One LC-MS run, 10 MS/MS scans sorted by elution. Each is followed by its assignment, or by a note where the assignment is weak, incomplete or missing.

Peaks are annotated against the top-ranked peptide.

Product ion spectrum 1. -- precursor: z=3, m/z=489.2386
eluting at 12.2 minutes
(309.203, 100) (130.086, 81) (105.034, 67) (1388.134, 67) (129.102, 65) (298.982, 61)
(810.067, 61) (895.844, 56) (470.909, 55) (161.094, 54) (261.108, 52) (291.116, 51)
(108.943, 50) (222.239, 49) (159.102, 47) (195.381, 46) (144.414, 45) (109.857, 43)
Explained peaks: y1-NH3 (130.086), y1-H2O (129.102), y3 2+ (161.094)
Peptide call: KTNRQSWDESSK (confidence 0.55)

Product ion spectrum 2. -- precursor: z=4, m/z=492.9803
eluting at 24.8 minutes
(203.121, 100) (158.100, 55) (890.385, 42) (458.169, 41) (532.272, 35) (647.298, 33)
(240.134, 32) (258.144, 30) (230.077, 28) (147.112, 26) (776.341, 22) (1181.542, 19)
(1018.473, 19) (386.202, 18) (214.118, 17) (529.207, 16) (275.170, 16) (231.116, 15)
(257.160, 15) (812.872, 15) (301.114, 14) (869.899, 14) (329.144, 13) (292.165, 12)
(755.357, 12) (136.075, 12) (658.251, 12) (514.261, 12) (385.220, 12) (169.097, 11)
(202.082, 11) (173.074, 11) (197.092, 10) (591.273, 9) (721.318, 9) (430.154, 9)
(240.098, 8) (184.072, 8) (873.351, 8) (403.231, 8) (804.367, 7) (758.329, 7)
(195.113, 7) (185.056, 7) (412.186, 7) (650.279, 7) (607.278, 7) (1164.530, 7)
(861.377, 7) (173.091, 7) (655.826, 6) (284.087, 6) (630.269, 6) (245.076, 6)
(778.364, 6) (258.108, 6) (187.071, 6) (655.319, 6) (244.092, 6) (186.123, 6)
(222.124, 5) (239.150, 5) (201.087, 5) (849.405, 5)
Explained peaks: a2 (203.121), y7 (890.385), y4 (532.272), y5 (647.298), y2-NH3 (258.144), internal ND (230.077), y1 (147.112), y6 (776.341), y9 (1181.542), y8 (1018.473), y3-NH3 (386.202), internal VN (214.118), y2 (275.170), b2 (231.116), y2-H2O (257.160), y13 2+ (812.872), internal NDA (301.114), y14 2+ (869.899), internal VND (329.144), internal KY (292.165), y12 2+ (755.357), imm(Y) (136.075), y4-H2O (514.261), y3-H2O (385.220), internal ND-CO (202.082), y9 2+ (591.273), internal NDAE (430.154), internal EQ-H2O (240.098), y7-NH3 (873.351), y3 (403.231), y13-NH3 2+ (804.367), y6-H2O (758.329), y14-NH3 2+ (861.377), internal AE-CO (173.091), y10 2+ 13C (655.826), y5-NH3 (630.269), internal ED (245.076), internal EQ (258.108), internal DA (187.071), y10 2+ (655.319), internal NE (244.092), internal VN-CO (186.123), internal AE (201.087)
Peptide call: MVNDAEKYKNEDEQQK (confidence 0.99)

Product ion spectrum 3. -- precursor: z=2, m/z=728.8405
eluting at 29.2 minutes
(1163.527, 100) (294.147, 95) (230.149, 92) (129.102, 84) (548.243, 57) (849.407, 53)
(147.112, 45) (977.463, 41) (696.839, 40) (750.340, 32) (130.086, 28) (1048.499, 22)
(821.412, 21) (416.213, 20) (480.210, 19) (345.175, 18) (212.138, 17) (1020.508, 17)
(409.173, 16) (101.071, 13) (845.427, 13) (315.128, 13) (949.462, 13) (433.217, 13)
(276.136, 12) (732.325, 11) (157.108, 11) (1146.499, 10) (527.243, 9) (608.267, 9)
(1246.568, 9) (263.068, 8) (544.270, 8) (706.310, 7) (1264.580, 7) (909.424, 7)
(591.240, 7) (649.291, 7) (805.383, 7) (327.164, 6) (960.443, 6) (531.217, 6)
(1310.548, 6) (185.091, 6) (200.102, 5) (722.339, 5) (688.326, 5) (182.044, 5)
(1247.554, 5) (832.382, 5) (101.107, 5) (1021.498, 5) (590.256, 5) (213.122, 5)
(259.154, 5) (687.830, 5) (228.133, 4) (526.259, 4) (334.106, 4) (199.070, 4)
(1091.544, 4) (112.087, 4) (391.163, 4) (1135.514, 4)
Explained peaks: b10 (1163.527), y2 (294.147), y2-CH4SO (230.149), y1-H2O (129.102), b4 (548.243), b7 (849.407), y1 (147.112), b8 (977.463), parent-CH4SO 2+ (696.839), b6 (750.340), y1-NH3 (130.086), b9 (1048.499), a7 (821.412), y4-CH4SO (416.213), y4 (480.210), y3-CH4SO (345.175), a9 (1020.508), y3 (409.173), imm(Q) (101.071), y8-CH4SO (845.427), internal QAD (315.128), a8 (949.462), b3 (433.217), y2-H2O (276.136), b6-H2O (732.325), b10-NH3 (1146.499), y5 (608.267), b11-CH4SO (1246.568), internal DM[Oxidation] (263.068), y5-CH4SO (544.270), y8 (909.424), y5-NH3 (591.240), b5 (649.291), b8-NH3 (960.443), b4-NH3 (531.217), internal QA (200.102), a6 (722.339), b7-NH3 (832.382), imm(K) (101.107), y5-H2O (590.256), internal VQ (228.133), internal ADM[Oxidation] (334.106), imm(R-NH3) (112.087), y3-H2O (391.163)
Peptide call: RFEDTTVQADM[Oxidation]K (confidence 0.99)

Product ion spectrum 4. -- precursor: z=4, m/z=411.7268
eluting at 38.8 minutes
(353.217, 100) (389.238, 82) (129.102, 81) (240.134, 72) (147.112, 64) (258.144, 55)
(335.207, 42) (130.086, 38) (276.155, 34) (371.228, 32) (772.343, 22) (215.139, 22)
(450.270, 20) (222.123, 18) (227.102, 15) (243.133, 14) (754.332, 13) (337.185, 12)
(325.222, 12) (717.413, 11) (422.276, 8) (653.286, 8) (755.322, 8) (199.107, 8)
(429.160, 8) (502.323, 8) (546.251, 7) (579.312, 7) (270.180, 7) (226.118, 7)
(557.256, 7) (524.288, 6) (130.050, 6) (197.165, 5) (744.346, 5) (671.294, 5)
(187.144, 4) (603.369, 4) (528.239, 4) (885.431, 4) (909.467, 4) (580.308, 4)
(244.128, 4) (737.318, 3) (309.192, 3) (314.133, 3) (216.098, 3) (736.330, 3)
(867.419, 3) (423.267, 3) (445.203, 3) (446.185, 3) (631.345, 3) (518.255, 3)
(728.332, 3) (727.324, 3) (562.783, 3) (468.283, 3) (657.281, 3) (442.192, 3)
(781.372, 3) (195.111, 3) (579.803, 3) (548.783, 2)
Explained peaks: b3-H2O (353.217), y3 (389.238), y1-H2O (129.102), b2-H2O (240.134), y1 (147.112), b2 (258.144), y1-NH3 (130.086), y2 (276.155), b3 (371.228), internal TI (215.139), b4-H2O (450.270), internal PE (227.102), internal LE (243.133), y6 (717.413), internal PE-CO (199.107), internal PESD (429.160), y4 (502.323), b5-H2O (579.312), internal PESDK (557.256), y9 2+ (524.288), internal PESDKN (671.294), internal TI-CO (187.144), y5 (603.369), b8-H2O (909.467), internal DK (244.128), internal PES (314.133), internal NT (216.098), internal SDKN (445.203), b10-H2O 2+ (562.783), b4 (468.283), b7-H2O (781.372), y10-H2O 2+ (579.803)
Peptide call: EKIPESDKNTILEK (confidence 0.99)

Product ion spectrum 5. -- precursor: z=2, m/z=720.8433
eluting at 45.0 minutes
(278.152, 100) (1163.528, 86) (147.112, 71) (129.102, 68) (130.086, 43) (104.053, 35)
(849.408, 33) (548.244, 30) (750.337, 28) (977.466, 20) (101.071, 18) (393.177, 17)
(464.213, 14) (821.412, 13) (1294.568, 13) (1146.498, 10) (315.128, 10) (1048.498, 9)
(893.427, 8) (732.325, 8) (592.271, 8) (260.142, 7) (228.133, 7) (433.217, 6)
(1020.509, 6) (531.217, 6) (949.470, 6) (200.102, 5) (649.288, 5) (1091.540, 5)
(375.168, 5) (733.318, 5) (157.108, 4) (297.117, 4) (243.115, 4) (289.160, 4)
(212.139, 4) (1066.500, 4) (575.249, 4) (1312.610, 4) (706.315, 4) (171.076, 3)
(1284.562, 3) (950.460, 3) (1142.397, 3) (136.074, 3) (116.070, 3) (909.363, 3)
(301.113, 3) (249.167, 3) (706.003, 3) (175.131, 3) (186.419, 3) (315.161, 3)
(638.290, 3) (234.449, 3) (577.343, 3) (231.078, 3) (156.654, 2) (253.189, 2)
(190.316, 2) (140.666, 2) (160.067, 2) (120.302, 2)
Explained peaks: y2 (278.152), b10 (1163.528), y1 (147.112), y1-H2O (129.102), y1-NH3 (130.086), imm(M) (104.053), b7 (849.408), b4 (548.244), b6 (750.337), b8 (977.466), imm(Q) (101.071), y3 (393.177), y4 (464.213), a7 (821.412), b11 (1294.568), b10-NH3 (1146.498), internal QAD (315.128), b9 (1048.498), y8 (893.427), b6-H2O (732.325), y5 (592.271), y2-H2O (260.142), internal VQ (228.133), b3 (433.217), a9 (1020.509), b4-NH3 (531.217), a8 (949.470), internal QA (200.102), b5 (649.288), y3-H2O (375.168), b6-NH3 (733.318), y5-NH3 (575.249), y11 (1284.562)
Peptide call: RFEDTTVQADMK (confidence 0.99)

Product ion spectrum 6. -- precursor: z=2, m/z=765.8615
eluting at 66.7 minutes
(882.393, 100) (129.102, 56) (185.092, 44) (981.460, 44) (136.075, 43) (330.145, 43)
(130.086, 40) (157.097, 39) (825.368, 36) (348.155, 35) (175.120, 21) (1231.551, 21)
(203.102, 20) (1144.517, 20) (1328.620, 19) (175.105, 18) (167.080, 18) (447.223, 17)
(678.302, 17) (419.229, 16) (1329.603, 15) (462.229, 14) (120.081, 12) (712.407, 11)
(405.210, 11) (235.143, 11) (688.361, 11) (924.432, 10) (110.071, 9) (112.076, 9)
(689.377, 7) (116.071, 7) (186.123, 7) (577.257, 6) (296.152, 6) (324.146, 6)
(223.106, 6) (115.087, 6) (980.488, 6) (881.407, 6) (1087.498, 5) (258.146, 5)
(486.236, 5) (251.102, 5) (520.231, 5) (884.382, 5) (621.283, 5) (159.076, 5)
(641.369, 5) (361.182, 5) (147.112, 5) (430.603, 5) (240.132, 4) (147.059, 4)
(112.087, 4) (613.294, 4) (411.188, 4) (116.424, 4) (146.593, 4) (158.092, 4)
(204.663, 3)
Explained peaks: none
Peptide call: not identified

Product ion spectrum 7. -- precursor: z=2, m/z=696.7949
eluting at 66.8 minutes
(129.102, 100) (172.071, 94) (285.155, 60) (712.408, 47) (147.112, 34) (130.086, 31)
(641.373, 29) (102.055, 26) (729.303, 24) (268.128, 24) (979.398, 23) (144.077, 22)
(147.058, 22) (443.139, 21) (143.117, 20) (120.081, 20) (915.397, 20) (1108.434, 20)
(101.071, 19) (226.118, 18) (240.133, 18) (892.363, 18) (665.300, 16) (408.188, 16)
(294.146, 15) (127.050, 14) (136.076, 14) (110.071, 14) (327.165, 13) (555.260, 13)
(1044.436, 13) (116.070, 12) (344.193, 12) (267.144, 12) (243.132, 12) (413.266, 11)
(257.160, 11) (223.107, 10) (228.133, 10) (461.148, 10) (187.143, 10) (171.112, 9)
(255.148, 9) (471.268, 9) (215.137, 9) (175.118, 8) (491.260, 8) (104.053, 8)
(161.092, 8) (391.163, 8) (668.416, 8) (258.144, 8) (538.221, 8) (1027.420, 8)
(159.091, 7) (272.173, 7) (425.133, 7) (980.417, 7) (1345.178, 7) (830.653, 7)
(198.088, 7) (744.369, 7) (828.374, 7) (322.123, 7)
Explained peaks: y1-H2O (129.102), b2 (172.071), b3 (285.155), y1 (147.112), y1-NH3 (130.086), imm(E) (102.055), y5 (729.303), b3-NH3 (268.128), y7 (979.398), a2 (144.077), internal GL-CO (143.117), imm(F) (120.081), y7-CH4SO (915.397), y8 (1108.434), y6 (892.363), y3 (408.188), y2 (294.146), imm(Y) (136.076), y4 (555.260), y8-CH4SO (1044.436), y3-CH4SO (344.193), b3-H2O (267.144), internal LE (243.132), a3 (257.160), internal GL (171.112), internal LE-CO (215.137), y4-CH4SO (491.260), imm(M) (104.053), y3-NH3 (391.163), internal C[Propionamide]F (322.123)
Peptide call: NGLESYC[Propionamide]FNM[Oxidation]K (confidence 0.90)

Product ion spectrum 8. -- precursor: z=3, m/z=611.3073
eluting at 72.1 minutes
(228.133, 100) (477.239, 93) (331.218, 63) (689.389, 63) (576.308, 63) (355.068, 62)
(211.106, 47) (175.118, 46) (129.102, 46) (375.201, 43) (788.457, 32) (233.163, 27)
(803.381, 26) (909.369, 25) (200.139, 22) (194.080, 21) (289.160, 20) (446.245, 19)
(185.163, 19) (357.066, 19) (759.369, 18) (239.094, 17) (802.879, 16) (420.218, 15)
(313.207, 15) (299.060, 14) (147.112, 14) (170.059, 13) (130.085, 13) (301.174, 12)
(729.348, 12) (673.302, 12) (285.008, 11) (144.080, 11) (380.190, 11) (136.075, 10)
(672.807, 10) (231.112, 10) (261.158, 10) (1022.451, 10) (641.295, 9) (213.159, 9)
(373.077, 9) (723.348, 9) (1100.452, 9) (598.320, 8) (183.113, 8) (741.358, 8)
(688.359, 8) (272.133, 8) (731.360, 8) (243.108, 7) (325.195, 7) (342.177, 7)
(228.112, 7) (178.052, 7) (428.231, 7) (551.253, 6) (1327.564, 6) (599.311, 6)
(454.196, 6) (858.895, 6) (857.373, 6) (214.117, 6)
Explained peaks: b2 (228.133), y2 (331.218), b2-NH3 (211.106), y1 (175.118), b3 (375.201), y13 2+ 13C (803.381), a2 (200.139), y3 (446.245), y6 (759.369), y13 2+ (802.879), y2-H2O (313.207), y12 2+ (729.348), y6 2+ (380.190), y11 2+ (672.807), y5-NH3 (641.295), y9-NH3 (1100.452), y6-H2O (741.358), y4-H2O 2+ (272.133), internal NLN (342.177), y3-H2O (428.231), y7-NH3 (857.373)
Peptide call: VQFINLNEDTPDDRR (confidence 0.90)

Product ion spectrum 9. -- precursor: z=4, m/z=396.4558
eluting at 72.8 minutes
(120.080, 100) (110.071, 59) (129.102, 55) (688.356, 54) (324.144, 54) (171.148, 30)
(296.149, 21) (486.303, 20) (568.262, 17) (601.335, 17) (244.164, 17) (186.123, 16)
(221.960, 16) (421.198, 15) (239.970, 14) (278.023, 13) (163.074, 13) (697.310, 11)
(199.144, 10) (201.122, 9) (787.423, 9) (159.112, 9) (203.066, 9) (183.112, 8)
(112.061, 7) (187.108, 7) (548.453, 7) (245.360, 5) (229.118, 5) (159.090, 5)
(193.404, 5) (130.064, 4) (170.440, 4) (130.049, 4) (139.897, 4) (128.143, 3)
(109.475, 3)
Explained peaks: imm(F) (120.080), imm(H) (110.071), y1-H2O (129.102), y7 (688.356), b2 (324.144), internal VV-CO (171.148), a2 (296.149), y5 (486.303), b4 (568.262), y6 (601.335), y2 (244.164), internal GK (186.123), b3 (421.198), b5 (697.310), internal VV (199.144), internal EV-CO (201.122), y8 (787.423), internal VS-CO (159.112), internal SD (203.066), internal VS (187.108), internal EV (229.118), imm(W) (159.090)
Peptide call: HWPFEVVSDGGKPK (confidence 0.99)

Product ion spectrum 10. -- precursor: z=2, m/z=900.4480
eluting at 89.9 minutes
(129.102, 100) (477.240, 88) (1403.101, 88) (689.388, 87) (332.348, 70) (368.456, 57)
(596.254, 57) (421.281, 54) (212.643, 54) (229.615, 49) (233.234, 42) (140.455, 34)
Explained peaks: y1-H2O (129.102), y7 (689.388)
Peptide call: KQDYNDVFTAVSSTPK (confidence 0.55)

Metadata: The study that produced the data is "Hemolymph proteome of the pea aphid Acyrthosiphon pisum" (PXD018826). The sample was prepared from Acyrthosiphon pisum. Sample details: strain: LL01; material: hemolymph; extract: hemolymph supernatant, 2D gel spot, trypsin digest; fraction: 2D gel spot 7. Cleavage enzyme: trypsin. What were the spectra measured on? Q Exactive.